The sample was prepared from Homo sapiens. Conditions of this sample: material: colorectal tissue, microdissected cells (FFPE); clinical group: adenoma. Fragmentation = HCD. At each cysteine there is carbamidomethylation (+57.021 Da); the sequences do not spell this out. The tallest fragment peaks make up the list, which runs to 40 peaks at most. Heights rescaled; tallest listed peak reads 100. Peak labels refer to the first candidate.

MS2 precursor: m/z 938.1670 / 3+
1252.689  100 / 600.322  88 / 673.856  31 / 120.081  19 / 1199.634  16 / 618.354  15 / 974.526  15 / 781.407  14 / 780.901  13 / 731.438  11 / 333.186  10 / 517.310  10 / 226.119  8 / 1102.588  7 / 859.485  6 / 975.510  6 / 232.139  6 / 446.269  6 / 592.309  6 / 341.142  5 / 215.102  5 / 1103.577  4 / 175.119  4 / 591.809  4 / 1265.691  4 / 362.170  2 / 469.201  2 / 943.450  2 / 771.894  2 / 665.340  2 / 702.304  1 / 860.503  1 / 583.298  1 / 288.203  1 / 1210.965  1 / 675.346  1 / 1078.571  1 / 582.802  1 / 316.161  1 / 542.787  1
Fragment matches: 120.081 = imm F, 175.119 = y1, 215.102 = internal VD, 226.119 = internal PQ, 232.139 = y2, 316.161 = y3-17, 333.186 = y3, 341.142 = internal PQD, 362.170 = internal VDF, 446.269 = y4, 469.201 = internal PQDQ, 517.310 = y5, 542.787 = y10-18^2, 591.809 = y11-17^2, 592.309 = y11-17^2 isotope, 600.322 = y11^2, 618.354 = y6, 665.340 = y12-17^2, 673.856 = y12^2, 731.438 = y7, 771.894 = y14-18^2, 780.901 = y14^2, 781.407 = y14^2 isotope, 859.485 = y8, 974.526 = y9, 1102.588 = y10, 1199.634 = y11, 1252.689 = b11
Suggested sequence: IIPLISQ(+0.98)CTPKVDFPQDQLTALTGR
Conf.: probable, 85%
Runners-up: IIPLISQCTPKVDFPQDQLTALTGR at M+1 (outside chance, 10%)
Modified residues: deamidation on Q7 | Formula: C125H206N32O39S | Share of listed intensity explained: 94% | Bond coverage: 13 of 24 | Precursor neutral mass: 2811.479 Da